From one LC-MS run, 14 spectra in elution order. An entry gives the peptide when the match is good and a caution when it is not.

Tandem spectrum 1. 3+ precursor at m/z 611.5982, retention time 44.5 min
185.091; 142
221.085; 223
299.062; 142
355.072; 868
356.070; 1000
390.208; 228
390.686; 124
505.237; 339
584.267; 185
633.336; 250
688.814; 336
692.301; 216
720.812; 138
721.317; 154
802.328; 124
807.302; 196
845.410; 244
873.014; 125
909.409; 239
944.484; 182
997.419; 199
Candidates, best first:
* QTYGDMEVEM[+15.9949]KDTNR | almost certain, 98%
Ion assignments: 505.237 y(4); 688.814 y(12)-CH4SO(2+); 633.336 y(5); 845.410 y(7)-CH4SO; 909.409 y(7); 390.208 y(3); 692.301 y(11)(2+); 807.302 b(7)-H2O; 944.484 y(8)-CH4SO; 721.317 y(12)(2+)+i; 720.812 y(12)(2+); 802.328 y(13)(2+); 390.686 y(6)(2+)

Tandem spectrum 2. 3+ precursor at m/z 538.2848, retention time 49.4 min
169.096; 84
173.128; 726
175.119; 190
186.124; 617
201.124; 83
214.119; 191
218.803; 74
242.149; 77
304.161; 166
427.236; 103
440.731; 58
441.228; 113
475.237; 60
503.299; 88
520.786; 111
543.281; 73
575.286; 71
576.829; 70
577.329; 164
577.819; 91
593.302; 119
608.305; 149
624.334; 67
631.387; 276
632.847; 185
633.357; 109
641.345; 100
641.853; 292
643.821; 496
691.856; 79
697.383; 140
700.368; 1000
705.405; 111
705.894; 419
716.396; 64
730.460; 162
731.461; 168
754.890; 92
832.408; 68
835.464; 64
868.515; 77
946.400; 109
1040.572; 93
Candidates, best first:
* NVIALRDQQAAEER | highly likely, 90%
Ion assignments: 700.368 y(12)(2+); 186.124 a(2); 643.821 y(11)(2+); 214.119 b(2); 175.119 y(1); 304.161 y(2); 608.305 y(10)(2+); 691.856 y(12)-NH3(2+); 575.286 y(5)

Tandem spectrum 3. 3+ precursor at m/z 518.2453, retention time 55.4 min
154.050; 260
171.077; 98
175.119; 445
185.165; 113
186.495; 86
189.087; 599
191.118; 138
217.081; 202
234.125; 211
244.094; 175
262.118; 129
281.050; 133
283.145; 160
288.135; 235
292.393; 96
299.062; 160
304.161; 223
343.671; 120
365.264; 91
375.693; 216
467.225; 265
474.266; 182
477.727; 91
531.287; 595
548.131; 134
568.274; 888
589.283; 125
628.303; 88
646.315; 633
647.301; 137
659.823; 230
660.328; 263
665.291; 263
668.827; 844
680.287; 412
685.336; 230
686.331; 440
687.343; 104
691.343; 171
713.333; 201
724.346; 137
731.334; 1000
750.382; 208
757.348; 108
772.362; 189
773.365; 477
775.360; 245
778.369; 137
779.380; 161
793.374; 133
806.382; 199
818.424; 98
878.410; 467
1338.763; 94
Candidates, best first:
* SEYRELEDGGLER | almost certain, 99%
Ion assignments: 668.827 y(11)(2+); 646.315 y(6); 189.087 a(2); 531.287 y(5); 175.119 y(1); 660.328 y(11)-H2O(2+)+i; 665.291 b(5); 775.360 y(7); 659.823 y(11)-H2O(2+); 304.161 y(2); 750.382 a(6); 217.081 b(2); 474.266 y(4); 724.346 y(12)-H2O(2+); 778.369 b(6); 757.348 y(7)-H2O; 628.303 y(6)-H2O

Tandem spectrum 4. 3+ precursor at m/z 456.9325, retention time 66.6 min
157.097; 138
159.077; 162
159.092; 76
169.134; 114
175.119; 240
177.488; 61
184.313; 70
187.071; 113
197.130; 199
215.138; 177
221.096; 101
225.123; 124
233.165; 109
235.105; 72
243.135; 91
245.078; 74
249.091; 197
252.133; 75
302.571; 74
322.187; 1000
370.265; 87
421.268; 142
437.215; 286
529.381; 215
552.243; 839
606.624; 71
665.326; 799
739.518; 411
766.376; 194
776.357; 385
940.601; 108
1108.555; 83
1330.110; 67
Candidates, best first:
* IEDASNPLLLKR | highly likely, 90%
Ion assignments: 739.518 y(6); 175.119 y(1); 529.381 y(4); 215.138 a(2); 225.123 b(2)-H2O; 940.601 y(8); 243.135 b(2); 370.265 y(6)(2+)

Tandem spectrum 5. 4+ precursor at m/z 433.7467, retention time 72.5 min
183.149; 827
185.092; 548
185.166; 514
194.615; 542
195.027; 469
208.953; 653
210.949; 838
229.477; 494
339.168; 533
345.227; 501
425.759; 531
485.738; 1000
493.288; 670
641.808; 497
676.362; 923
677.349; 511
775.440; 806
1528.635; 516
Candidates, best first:
* KYNLEVPLVSEQGKK | about even, 60%
Ion assignments: 676.362 y(6); 775.440 y(7); 493.288 y(9)(2+)

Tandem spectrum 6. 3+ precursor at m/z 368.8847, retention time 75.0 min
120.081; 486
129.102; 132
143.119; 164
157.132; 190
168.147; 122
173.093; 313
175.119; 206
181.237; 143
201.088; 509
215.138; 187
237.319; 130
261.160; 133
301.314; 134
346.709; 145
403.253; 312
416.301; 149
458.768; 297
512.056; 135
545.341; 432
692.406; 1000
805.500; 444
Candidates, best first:
* VAELFEKLR | almost certain, 99%
Ion assignments: 692.406 y(5); 201.088 AE internal; 120.081 F immonium; 805.500 y(6); 545.341 y(4); 173.093 AE-CO internal; 403.253 y(6)(2+); 458.768 y(7)-H2O(2+); 175.119 y(1); 143.119 a(2); 416.301 y(3); 346.709 y(5)(2+); 261.160 LF internal

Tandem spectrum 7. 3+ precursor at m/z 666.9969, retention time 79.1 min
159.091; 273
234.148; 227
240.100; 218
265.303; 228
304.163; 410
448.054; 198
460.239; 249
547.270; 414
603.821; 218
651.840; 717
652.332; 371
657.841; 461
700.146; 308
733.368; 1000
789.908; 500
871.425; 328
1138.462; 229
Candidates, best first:
* EQYIYPTIVSTERDER | highly likely, 90%
Ion assignments: 733.368 y(12)(2+); 651.840 y(11)(2+); 789.908 y(13)(2+); 304.163 y(2); 871.425 y(14)(2+); 240.100 b(2)-H2O

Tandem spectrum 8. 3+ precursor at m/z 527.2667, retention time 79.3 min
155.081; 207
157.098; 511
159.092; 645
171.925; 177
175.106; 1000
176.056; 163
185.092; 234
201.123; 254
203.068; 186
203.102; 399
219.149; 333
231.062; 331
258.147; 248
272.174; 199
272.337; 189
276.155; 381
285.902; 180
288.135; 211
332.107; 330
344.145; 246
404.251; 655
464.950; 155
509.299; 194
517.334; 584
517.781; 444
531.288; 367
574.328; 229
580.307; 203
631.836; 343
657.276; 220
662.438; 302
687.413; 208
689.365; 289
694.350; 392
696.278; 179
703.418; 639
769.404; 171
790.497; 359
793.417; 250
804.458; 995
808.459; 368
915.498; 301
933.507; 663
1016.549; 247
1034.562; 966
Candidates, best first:
* TTDDLTETWLKEK | almost certain, 99%
Ion assignments: 175.106 a(2); 804.458 y(6); 1034.562 y(8); 933.507 y(7); 404.251 y(3); 159.092 W immonium; 703.418 y(5); 517.334 y(4); 517.781 y(8)(2+); 203.102 b(2); 276.155 y(2); 631.836 y(10)(2+); 231.062 DD internal; 332.107 TDD internal; 915.498 y(7)-H2O; 258.147 y(2)-H2O; 1016.549 y(8)-H2O; 344.145 DDL internal; 185.092 b(2)-H2O; 574.328 y(9)(2+); 288.135 TW internal; 203.068 DD-CO internal

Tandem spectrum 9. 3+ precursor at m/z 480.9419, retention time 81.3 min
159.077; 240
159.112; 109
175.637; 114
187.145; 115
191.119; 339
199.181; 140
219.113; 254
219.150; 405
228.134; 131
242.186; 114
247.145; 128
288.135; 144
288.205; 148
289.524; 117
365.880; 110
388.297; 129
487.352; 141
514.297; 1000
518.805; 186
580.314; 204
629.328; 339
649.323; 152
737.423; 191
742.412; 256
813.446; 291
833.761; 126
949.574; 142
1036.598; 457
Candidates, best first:
* GTFVSGEYLVIKK | highly likely, 90%
Ion assignments: 1036.598 y(9); 159.077 b(2); 518.805 y(9)(2+); 288.135 b(3)-H2O; 949.574 y(8); 487.352 y(4); 388.297 y(3)

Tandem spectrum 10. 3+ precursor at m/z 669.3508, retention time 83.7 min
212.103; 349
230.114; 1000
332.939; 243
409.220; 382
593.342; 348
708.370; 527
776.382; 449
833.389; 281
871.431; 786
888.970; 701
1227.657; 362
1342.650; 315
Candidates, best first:
* TQLIAHDKEVYDIAFSR | highly likely, 90%
Ion assignments: 230.114 b(2); 871.431 y(7); 888.970 y(15)(2+); 708.370 y(6); 409.220 y(3); 212.103 b(2)-H2O; 593.342 y(5)

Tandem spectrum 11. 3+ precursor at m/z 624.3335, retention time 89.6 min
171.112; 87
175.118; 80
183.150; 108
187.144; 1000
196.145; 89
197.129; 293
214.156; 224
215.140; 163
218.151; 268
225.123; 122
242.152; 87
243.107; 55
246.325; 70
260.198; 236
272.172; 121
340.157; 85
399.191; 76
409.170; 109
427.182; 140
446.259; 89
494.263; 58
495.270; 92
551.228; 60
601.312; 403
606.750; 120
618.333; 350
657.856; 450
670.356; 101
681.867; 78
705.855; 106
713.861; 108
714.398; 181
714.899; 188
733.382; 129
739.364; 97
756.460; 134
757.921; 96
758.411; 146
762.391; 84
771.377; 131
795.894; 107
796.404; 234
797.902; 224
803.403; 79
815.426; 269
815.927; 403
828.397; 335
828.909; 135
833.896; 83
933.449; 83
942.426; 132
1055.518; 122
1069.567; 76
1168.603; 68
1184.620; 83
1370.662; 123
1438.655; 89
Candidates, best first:
* QLDSLLGERGNLEGELK | almost certain, 99%
Ion assignments: 657.856 y(12)(2+); 815.927 y(15)(2+)+i; 601.312 y(11)(2+); 618.333 p-H2O(3+); 815.426 y(15)(2+); 260.198 y(2); 214.156 a(2); 797.902 b(15)-NH3(2+); 714.899 y(13)(2+)+i; 714.398 y(13)(2+); 427.182 b(4)-NH3; 225.123 b(2)-NH3; 757.921 y(14)(2+); 446.259 y(4); 242.152 b(2); 340.157 b(3)-NH3; 1069.567 b(10)

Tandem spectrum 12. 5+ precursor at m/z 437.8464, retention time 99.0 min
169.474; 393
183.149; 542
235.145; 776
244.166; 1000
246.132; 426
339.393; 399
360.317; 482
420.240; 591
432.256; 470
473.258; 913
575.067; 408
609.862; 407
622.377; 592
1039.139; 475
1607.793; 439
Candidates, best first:
* KEDFSKPIIYTLQHIQPK | about even, 60%
Ion assignments: 244.166 y(2); 473.258 b(8)(2+); 622.377 y(5); 432.256 y(7)(2+)

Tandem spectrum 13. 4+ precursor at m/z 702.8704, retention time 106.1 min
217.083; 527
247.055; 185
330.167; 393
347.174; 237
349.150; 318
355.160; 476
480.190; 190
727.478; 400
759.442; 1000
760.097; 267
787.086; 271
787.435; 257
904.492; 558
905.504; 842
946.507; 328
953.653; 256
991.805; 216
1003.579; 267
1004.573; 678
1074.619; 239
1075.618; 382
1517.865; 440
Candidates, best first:
* NAYTPQEIM[+15.9949]GGIPNSEHLLPELLKK | highly likely, 90%
Ion assignments: 759.442 y(13)(2+); 355.160 PQE internal; 1517.865 y(13); 727.478 y(6); 946.507 y(17)(2+); 349.150 b(3); 787.086 y(21)(3+); 953.653 y(8)

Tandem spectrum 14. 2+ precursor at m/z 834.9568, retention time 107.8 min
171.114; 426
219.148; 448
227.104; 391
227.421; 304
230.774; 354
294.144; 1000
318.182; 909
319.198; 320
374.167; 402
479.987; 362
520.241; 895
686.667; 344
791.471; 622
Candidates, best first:
* GIFVQSVM[+15.9949]PYLVATK | highly likely, 90%
Ion assignments: 318.182 b(3); 791.471 y(7); 171.114 b(2); 319.198 y(3)

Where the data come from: The sample was sourced from Mus musculus. Enzyme used for proteolysis: trypsin. The instrument in this experiment was Orbitrap Exploris 480; ions were fragmented by HCD.